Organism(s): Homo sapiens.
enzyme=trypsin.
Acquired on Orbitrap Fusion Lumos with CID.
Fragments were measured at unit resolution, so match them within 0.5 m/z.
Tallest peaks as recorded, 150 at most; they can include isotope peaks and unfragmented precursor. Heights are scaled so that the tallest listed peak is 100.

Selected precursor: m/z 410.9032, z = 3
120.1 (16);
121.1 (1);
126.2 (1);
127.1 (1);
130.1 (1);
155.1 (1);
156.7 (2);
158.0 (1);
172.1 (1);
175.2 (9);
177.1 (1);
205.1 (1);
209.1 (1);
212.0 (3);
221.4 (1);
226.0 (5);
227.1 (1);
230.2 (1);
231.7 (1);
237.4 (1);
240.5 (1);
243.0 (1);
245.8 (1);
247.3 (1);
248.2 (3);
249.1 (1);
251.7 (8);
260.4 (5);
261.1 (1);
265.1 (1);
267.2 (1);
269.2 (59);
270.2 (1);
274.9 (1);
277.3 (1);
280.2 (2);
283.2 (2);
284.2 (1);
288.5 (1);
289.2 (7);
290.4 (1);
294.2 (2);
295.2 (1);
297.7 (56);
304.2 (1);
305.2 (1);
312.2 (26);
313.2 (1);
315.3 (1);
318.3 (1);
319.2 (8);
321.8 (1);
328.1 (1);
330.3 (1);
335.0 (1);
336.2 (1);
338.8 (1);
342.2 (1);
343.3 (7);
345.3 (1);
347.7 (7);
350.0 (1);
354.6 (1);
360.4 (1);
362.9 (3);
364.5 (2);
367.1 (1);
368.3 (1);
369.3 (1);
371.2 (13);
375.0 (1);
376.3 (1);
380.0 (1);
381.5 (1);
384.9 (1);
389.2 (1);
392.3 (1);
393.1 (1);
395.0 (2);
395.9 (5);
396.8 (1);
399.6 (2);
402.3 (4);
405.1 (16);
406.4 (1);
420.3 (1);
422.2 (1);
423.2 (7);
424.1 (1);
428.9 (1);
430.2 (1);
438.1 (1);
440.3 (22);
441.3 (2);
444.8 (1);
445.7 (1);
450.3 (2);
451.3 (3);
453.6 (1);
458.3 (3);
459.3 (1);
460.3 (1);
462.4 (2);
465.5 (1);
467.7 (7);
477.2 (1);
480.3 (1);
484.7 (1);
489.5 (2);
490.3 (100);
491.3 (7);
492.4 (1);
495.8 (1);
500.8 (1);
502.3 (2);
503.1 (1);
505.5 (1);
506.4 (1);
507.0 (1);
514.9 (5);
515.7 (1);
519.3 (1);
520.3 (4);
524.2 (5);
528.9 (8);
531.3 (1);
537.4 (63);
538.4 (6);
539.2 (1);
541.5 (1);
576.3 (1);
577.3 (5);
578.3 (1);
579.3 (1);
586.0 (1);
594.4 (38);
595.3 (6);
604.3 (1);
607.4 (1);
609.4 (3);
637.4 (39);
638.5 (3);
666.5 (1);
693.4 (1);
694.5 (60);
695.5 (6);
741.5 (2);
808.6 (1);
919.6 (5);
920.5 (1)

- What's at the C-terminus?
  R, that is, arginine.

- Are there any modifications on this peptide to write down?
  Yes. Modification list: a TMT 6/10/11-plex tag on the N-terminus.

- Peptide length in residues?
  It has 8 residues.

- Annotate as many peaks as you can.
  175.2 y1, 312.2 y2, 156.7 y2++, 440.3 y3, 537.4 y4, 269.2 y4++, 594.4 y5, 297.7 y5++, 741.5 y6, 371.2 y6++, 343.3 b1, 490.3 b2, 637.4 b3, 694.5 b4, 347.7 b4++, 919.6 b6, 528.9 b7++, 294.2 y2-H2O, 451.3 b6-H2O++, 609.4 a3, 405.1 precursor-H2O+++, 120.1 Imm-F, 441.3 y3 isotope, 491.3 b2 isotope, 538.4 y4 isotope, 595.3 y5 isotope, 638.5 b3 isotope, 695.5 b4 isotope, 920.5 b6 isotope

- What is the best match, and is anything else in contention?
  [TMT6plex]-LFFGPQHR - near certain

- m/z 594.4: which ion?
  m/z: 594.4 | Ion: y5 | Description: the last 5 residues (GPQHR), charge 1+

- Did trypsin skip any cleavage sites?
  Missed sites: 0.